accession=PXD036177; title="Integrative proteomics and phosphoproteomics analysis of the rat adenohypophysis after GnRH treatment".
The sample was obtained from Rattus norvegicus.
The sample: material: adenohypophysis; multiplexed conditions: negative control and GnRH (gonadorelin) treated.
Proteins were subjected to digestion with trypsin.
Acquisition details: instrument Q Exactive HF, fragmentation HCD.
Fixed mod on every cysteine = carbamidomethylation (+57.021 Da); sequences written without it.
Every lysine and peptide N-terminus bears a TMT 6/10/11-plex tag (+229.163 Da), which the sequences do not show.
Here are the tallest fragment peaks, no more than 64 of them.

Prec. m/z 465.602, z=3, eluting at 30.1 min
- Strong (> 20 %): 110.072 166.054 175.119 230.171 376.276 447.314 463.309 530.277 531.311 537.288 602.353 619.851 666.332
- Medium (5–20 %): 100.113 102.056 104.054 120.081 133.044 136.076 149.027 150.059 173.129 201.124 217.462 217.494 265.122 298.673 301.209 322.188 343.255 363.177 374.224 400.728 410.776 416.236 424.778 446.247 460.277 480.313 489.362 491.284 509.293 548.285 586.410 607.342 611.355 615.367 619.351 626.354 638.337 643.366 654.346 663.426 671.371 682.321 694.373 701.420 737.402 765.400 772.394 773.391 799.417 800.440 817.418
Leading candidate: MVAAVSCAK, almost certain
PTMs: only the fixed ones
Formula: C54[13C]8H109N13[15N]2O16S2
Intensity explained: 24%
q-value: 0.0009
Neutral mass: 1393.784 Da
Residues whose order the peaks leave open: M1-V2
Peak identities: 376.276 [y1] | 447.314 [y2] | 607.342 [y3] | 694.373 [y4] | 460.277 [b2] | 531.311 [b3] | 602.353 [b4] | 701.420 [b5] | 104.054 [immonium M] | 133.044 [immonium C(cam)] | 230.171 [whole tag]